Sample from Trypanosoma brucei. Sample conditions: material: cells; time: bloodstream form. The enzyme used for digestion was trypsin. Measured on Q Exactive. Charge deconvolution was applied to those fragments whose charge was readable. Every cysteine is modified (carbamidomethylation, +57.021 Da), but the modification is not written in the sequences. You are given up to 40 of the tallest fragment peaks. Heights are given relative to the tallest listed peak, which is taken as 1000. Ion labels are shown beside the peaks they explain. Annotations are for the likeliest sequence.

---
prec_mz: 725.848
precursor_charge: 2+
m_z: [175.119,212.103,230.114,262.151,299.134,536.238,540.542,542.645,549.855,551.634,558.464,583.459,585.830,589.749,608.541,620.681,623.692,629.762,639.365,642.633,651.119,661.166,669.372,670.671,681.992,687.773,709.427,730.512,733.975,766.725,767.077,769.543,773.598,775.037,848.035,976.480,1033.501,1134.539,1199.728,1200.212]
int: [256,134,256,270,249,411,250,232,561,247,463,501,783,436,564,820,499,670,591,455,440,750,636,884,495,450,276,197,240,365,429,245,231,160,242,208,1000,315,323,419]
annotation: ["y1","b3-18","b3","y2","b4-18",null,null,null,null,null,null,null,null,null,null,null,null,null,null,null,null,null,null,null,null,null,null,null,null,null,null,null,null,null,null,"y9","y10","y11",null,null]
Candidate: GATSTGGNSQTNLSR
Match probability: 90%
Lower-ranked matches: n/a
Modifications: none
Calculated monoisotopic mass: 1449.6808 Da
Share of listed intensity explained: 16%
Bond coverage: 6 of 14
Organism: Trypanosoma brucei
Residues the ladder does not order: G1-T3, G7-L13